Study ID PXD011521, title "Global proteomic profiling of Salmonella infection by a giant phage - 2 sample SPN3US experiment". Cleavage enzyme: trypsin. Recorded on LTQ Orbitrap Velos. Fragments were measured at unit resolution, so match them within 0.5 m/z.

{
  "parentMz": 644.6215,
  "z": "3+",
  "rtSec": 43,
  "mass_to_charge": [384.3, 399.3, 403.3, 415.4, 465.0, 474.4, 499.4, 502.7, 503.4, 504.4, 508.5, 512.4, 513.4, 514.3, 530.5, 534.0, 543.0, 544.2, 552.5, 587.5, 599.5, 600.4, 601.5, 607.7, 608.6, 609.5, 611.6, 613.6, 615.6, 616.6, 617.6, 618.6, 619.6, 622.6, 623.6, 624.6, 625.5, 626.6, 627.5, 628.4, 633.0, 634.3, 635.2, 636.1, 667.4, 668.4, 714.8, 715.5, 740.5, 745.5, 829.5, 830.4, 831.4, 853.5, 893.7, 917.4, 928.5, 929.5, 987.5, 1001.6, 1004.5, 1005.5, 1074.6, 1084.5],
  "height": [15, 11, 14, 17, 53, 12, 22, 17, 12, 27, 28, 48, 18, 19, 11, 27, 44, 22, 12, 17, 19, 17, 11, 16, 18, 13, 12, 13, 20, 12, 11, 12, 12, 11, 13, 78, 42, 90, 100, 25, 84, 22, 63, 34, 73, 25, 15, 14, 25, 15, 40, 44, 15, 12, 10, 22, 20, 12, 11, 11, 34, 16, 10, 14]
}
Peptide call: QQVTDQEVSSYYDQNK [probable]
PTMs: none
Chemical formula: C81H122N22O33
Calculated mass: 1930.8545 Da
Observed mass: 1930.843 Da
Peaks accounted for: y4 at 504.4, y5 +Y at 667.4, y6 +Y at 830.4, y7 +S at 917.4, y8 +S at 1004.5, y8²⁺ at 502.7, y9²⁺ +V at 552.5, b7 at 829.5, b8 +V at 928.5, b8²⁺ at 465.0, b9²⁺ +S at 508.5, b9-H2O²⁺ at 499.4, b10-H2O at 1084.5, b10-H2O²⁺ at 543.0, b11-H2O²⁺ at 624.6, b15²⁺ or y15-H2O²⁺ at 893.7, y5+i at 668.4, y6+i at 831.4, b8+i at 929.5, y8+i at 1005.5